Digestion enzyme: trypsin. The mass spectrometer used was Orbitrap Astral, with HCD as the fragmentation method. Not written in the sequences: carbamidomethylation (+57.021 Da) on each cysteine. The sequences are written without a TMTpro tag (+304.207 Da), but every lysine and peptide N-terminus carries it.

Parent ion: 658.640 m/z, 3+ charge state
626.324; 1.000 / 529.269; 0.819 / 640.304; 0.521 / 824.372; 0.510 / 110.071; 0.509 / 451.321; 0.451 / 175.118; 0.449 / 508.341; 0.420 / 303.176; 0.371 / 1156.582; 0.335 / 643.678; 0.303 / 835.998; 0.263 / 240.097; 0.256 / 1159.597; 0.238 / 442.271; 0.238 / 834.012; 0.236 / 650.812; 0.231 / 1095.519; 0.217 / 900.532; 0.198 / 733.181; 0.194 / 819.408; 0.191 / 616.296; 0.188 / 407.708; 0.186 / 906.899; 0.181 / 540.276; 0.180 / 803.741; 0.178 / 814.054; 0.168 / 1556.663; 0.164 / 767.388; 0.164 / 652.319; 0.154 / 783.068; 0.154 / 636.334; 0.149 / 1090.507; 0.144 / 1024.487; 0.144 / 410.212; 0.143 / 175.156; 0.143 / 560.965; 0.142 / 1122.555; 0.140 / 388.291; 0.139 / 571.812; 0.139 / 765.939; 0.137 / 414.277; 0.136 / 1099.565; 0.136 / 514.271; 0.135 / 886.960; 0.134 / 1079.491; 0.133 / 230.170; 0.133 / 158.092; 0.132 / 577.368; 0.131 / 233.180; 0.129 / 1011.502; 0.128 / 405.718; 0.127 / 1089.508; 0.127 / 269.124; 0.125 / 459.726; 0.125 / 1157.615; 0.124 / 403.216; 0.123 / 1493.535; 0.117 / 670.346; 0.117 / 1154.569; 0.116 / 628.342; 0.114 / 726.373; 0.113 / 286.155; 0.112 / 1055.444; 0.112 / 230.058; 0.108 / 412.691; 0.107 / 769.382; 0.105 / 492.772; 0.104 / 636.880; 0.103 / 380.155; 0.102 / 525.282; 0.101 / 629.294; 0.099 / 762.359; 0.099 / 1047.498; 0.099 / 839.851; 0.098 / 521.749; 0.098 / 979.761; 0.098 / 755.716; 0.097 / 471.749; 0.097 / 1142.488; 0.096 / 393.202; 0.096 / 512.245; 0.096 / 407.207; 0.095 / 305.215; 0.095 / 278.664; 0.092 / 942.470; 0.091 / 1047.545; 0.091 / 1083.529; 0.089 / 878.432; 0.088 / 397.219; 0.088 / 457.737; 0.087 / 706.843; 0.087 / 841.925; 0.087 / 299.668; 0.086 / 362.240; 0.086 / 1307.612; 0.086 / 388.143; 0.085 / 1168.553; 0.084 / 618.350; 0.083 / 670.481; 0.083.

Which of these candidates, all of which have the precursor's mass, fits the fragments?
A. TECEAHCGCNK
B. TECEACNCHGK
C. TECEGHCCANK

B, which is TECEACNCHGK. Matches among the b and y ions: 4 for A, 7 for B and 3 for C.

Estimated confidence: 99%
Peak identities: y1 at 451.32; y2 at 508.34; y4^2+ at 403.22; y6 at 1079.49; y8^2+ at 640.30; b4 at 824.37; b6 at 1055.44; imm(H) at 110.07; whole tag at 305.22